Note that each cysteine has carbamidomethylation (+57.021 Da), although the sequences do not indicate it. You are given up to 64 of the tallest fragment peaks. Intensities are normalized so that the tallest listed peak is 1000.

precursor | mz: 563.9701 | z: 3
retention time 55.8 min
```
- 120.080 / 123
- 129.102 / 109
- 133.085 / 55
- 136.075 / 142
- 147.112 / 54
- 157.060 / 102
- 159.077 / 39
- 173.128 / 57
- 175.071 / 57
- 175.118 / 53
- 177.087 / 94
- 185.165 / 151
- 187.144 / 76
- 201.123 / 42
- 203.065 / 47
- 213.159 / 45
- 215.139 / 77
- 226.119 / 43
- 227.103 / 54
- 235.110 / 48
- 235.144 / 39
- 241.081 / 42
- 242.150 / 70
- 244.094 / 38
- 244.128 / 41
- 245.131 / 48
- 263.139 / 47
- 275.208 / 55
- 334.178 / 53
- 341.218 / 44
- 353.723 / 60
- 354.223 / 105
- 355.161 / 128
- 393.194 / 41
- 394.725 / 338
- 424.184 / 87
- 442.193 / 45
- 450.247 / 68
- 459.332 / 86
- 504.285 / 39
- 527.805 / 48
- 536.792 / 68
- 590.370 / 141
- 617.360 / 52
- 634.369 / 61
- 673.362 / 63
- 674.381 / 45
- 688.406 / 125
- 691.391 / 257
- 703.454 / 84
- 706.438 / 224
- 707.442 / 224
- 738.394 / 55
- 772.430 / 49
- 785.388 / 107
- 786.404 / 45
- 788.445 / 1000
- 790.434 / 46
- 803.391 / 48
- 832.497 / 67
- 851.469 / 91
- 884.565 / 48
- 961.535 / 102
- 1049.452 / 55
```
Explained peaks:
y7	788.445
y7^2	394.725
y6	691.391
internal PEQ	355.161
immonium F	120.080
b7-18	785.388
b2	215.139
a2	187.144
internal GAL	242.150
y3	450.247
y5	634.369
y13^2	738.394
y1	175.118
b7	803.391
internal PEQS	442.193
internal PGA	226.119
Call: LTFPEQSVPGALQFR
ID confidence: very strong, 99%
Mods: none
Theoretical neutral mass: 1688.8886 Da
Precursor mass error: -0.1 ppm
Intensity explained: 42%
Cleavages seen: 7 of 14
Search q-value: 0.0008
Source protein: 2'-5'-oligoadenylate synthase 3 (OAS3, Q9Y6K5)
Position in protein: 118-132
Species: Homo sapiens
Precursor neutral mass: 1688.888 Da
Stretches of unproven order: L1-T2, F3-S7, A11-L12, Q13-F14

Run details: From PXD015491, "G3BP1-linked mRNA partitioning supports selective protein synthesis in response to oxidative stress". The sample under study is from Homo sapiens. The study asks how the stress granule nucleator G3BP1 partitions mRNAs and proteins under arsenite-induced oxidative stress in prostate cancer PC-3 cells. For proteomics, APEX proximity labelling compared heavy SILAC cells expressing APEX-G3BP1 with light SILAC cells expressing empty APEX vector, with or without arsenite. Biotinylated proteins were pulled down with streptavidin and the light and heavy samples were mixed per run. The sample: strain: PC-3; material: cells; extract: streptavidin pull-down of APEX-biotinylated proteins; silac mix: light empty-vector APEX control and heavy APEX-G3BP1. The digestion used trypsin. How were the spectra acquired? On Orbitrap Fusion Lumos, using HCD.